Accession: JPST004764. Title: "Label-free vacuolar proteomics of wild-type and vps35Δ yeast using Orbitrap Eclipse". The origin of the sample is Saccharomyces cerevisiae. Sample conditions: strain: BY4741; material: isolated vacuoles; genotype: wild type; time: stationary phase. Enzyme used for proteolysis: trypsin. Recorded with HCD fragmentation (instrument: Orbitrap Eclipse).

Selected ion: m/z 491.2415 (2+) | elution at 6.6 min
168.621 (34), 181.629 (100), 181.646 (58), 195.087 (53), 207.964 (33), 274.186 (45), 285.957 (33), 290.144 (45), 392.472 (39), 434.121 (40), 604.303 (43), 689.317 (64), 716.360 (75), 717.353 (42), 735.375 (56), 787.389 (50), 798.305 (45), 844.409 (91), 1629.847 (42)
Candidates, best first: {"HGAPTDEVR": "near certain, 99%"}
Mods: none
Calculated monoisotopic mass: 980.4676 Da
Mass error: +0.9 ppm
Backbone bonds with an ion: 4 of 8
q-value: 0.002
From protein: Superoxide dismutase [Cu-Zn] (SOD1, P00445)
Species: Saccharomyces cerevisiae
Specificity: one end was not made by the enzyme
Residues the ladder does not order: P4-E7, V8-R9
Ions assigned:
* 274.19 = y2
* 716.36 = y6
* 787.39 = y7
* 844.41 = y8
* 195.09 = b2